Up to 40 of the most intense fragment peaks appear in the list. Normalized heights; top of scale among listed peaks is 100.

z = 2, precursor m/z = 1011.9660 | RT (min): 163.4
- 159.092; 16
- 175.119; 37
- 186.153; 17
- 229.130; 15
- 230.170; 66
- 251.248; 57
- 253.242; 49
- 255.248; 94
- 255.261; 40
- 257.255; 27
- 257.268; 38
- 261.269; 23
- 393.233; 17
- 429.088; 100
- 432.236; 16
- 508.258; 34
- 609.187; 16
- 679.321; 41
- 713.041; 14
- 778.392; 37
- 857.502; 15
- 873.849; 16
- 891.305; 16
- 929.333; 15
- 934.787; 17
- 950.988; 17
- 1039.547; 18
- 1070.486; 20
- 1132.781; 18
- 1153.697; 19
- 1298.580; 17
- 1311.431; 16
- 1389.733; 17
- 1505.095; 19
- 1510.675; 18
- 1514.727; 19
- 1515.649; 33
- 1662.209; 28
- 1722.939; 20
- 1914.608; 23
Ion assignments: y1+ +R at 175.119; y3+ +WA at 432.236; y12+ at 1515.649; b1+ +(+229.16)-Y at 393.233; b2+ +D at 508.258; b4+ +GN at 679.321; b5+ +V at 778.392; b7+ +YE at 1070.486; y2-NH3+ at 229.130; imm. W at 159.092; cleaved tag at 230.170
Likeliest peptide: (+229.16)-YDGNVYENMFEWAR [very high, 99%]
Modified residues: a TMT 6/10/11-plex tag on the N-terminus | Molecular formula: C89[13C]4H128N21[15N]O27S | Monoisotopic mass: 2021.9145 Da | Error: +1.5 ppm | Intensity explained: 29% | Cleavages seen: 7 of 13

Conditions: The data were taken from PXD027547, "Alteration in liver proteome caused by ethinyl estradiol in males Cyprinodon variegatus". The analysed material came from Cyprinodon variegatus. The protein sample was treated with trypsin for digestion. Instrument: LTQ Orbitrap Elite.